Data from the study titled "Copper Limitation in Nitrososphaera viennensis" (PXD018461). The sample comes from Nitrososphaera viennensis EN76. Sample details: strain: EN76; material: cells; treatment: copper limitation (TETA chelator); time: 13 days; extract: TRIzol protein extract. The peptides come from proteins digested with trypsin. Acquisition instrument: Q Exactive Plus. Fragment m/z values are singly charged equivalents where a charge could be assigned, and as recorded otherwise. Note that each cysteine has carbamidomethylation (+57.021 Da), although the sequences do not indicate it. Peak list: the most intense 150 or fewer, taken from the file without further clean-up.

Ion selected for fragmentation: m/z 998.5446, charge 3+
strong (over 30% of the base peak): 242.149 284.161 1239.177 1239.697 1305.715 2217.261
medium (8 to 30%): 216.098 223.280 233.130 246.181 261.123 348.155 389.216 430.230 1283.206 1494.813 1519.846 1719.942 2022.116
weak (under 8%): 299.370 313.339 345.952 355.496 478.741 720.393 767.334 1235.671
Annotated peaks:
| m/z | ion |
|---|---|
| 246.181 | y2 +VK |
| 1305.715 | y12 |
| 1519.846 | y14 +TI |
| 1719.942 | y16 +SL |
| 2217.261 | y21 |
| 1239.177 | y23^2 +PY |
| 430.230 | b4 |
| 284.161 | b3-H2O |
| 216.098 | QS internal |
| 233.130 | PY-CO internal |
| 242.149 | IQ internal |
| 261.123 | PY internal |
| 348.155 | SPY internal |
Peptide call: STIQSPYPVSTLSLTIATGVLERADFVK, probability 90%
PTMs: none
Molecular formula: C135H221N33O43
Calculated monoisotopic mass: 2992.6121 Da
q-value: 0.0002
Protein: Histidinol-phosphate aminotransferase (hisC, A0A060HT08)
Position in protein: 246-273
Organism: Nitrososphaera viennensis